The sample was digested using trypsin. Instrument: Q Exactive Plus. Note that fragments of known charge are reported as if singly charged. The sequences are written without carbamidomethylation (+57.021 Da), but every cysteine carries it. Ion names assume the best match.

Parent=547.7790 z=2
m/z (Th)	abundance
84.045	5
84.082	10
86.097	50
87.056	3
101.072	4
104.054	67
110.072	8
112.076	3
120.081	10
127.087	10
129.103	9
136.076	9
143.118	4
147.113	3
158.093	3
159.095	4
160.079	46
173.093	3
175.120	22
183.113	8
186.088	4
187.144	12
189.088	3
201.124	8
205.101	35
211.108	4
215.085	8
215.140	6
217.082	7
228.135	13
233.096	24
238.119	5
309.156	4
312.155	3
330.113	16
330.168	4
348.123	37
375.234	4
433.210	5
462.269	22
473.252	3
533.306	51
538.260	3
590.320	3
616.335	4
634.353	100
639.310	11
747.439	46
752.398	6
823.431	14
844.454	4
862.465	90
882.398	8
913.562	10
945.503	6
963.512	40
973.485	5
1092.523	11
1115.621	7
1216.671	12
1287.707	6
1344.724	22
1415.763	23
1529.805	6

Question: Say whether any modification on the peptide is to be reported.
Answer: No modification to report.

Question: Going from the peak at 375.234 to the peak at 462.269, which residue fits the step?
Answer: A difference of 87.035 is observed; it matches serine (S), residue mass 87.032.

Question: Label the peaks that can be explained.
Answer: y1 +R at 175.12, y3 +SL at 375.23, y4 +S at 462.27, y5 +A at 533.31, y6 +T at 634.35, y7 +L at 747.44, y8 +D at 862.47, y9 +T at 963.51, b2 +MT at 233.10, b3 +D at 348.12, y1-NH3 at 158.09, y8-H2O at 844.45, y9-H2O at 945.50, y9-H2O^2 at 473.25, b2-H2O at 215.09, b3-H2O at 330.11, a2 at 205.10, internal TA at 173.09, internal SL-H2O at 183.11, internal LT-CO at 187.14, internal TD-CO at 189.09, internal SL at 201.12, internal LT at 215.14, internal TD at 217.08, internal TDL-H2O at 312.16, internal TDL at 330.17, Imm-L/I at 86.10, Imm-M at 104.05

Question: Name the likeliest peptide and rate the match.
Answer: MTDLTASSLR
Confidence in the match: 0.99

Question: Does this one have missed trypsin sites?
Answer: None were missed.

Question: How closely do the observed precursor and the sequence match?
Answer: Compared with the calculated m/z (547.7792), the error amounts to -0.3 ppm.

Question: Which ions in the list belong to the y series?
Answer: y1, y3, y4, y5, y6, y7, y8 and y9.